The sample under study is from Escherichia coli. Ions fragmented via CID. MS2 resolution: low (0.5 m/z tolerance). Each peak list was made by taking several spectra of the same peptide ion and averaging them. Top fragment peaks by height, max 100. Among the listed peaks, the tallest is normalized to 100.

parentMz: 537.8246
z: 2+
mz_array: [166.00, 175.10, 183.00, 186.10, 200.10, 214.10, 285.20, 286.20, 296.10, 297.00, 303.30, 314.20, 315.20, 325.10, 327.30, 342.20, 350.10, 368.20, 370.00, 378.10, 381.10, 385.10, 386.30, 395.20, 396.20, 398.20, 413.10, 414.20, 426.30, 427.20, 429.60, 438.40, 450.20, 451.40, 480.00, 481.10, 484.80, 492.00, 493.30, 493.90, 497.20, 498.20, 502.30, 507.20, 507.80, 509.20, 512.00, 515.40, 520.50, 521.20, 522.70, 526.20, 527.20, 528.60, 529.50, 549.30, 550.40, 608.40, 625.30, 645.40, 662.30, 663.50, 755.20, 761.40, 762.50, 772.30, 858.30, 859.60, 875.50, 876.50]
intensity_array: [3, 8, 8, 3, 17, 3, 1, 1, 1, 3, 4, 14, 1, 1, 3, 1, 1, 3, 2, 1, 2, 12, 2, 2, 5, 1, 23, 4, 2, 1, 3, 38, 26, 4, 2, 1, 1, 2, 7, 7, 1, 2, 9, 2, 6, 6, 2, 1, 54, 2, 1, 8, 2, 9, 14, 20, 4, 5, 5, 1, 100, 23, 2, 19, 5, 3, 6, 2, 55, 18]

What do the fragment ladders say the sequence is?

A neutral mass of 1073.635 Da follows from the precursor at m/z 537.8246 with charge 2+.

Beginning at water plus a proton (19.018), read the y ions from the C-terminus:
y1 175.10: +156.08 = R
y2 303.30: +128.20 = K/Q
y3 450.20: +146.90 = F
y4 549.30: +99.10 = V
y5 662.30: +113.00 = L/I
y6 761.40: +99.10 = V
y7 875.50: +114.10 = N
MH+ - last y ion: 199.14 = a gap that fits A + K/Q (order open)

b ions read from the N-terminal end; the starting point is a proton (1.007):
b2 200.10: +199.09 = a gap that fits A + K/Q (order open)
b3 314.20: +114.10 = N
b4 413.10: +98.90 = V
b5 526.20: +113.10 = L/I
b6 625.30: +99.10 = V
b7 772.30: +147.00 = F
Difference between MH+ less water and the last b ion: 284.33 = a gap that fits F + H, or H + M(+15.99), or K/Q + R (order open)

These singly charged ions give only part of the sequence: [gap 199.09]NVLVF(K/Q)R. Leu and Ile weigh the same, so both are written L.

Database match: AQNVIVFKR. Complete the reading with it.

AQ accounts for the 199.09 gap (calc. 199.096).
Whole peptide: calculated 1073.635 Da, measured 1073.635.

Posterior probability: 0.99
Ion assignments:
y5	662.30
y7	875.50
y7^2+	438.40
y3	450.20
b4	413.10
y4	549.30
y6	761.40
y7 isotope	876.50
b2	200.10
b3	314.20
precursor-H2O^2+	528.60
y8^2+	502.30
b2-NH3	183.00
y1	175.10
b5	526.20
b5-NH3	509.20
y6 isotope	762.50
b6	625.30
b4-NH3	396.20
y4 isotope	550.40
y2	303.30
b4 isotope	414.20
y3 isotope	451.40
b3-NH3	297.00
b7	772.30
a5	498.20
b5 isotope	527.20